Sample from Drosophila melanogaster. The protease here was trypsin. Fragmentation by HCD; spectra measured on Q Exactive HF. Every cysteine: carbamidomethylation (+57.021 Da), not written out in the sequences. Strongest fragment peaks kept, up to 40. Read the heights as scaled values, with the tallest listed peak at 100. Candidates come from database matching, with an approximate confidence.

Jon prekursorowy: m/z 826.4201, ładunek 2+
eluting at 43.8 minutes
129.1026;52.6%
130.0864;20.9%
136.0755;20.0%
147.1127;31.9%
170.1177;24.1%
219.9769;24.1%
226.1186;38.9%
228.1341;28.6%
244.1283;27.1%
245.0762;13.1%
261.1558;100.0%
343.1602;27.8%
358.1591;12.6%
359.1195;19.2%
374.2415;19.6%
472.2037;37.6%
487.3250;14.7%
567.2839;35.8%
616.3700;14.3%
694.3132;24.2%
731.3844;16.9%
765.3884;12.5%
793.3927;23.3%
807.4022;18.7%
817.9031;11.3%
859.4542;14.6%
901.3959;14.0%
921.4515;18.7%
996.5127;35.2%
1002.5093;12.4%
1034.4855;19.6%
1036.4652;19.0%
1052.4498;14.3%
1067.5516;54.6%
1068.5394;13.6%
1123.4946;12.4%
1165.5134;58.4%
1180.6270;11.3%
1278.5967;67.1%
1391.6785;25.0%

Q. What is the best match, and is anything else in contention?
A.
  LNDEIAHQDELINK [0.99]

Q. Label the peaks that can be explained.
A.
| m/z | ion |
|---|---|
| 129.10 | y1-H2O |
| 130.09 | y1-NH3 |
| 147.11 | y1 |
| 228.13 | b2 |
| 244.13 | y2-NH3 |
| 245.08 | int(DE) |
| 261.16 | y2 |
| 343.16 | b3 |
| 358.16 | int(DEI) |
| 359.12 | int(NDE) |
| 374.24 | y3 |
| 472.20 | b4 |
| 487.33 | y4 |
| 567.28 | b5-H2O |
| 616.37 | y5 |
| 731.38 | y6 |
| 765.39 | a7 |
| 793.39 | b7 |
| 817.90 | precursor-NH3++ |
| 859.45 | y7 |
| 921.45 | b8 |
| 996.51 | y8 |
| 1036.47 | b9 |
| 1067.55 | y9 |
| 1165.51 | b10 |
| 1180.63 | y10 |
| 1278.60 | b11 |
| 1391.68 | b12 |

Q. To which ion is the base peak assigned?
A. The signal at m/z 261.1558 corresponds to y2, namely the last 2 residues (NK), charge 1+.

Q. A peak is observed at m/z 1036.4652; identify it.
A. That peak, m/z 1036.4652, is b9: the first 9 residues (LNDEIAHQD), charge 1+.

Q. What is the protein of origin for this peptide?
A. Myosin heavy chain, muscle (Mhc, P05661), residues 977 to 990 (other genes whose proteins hold it: 2).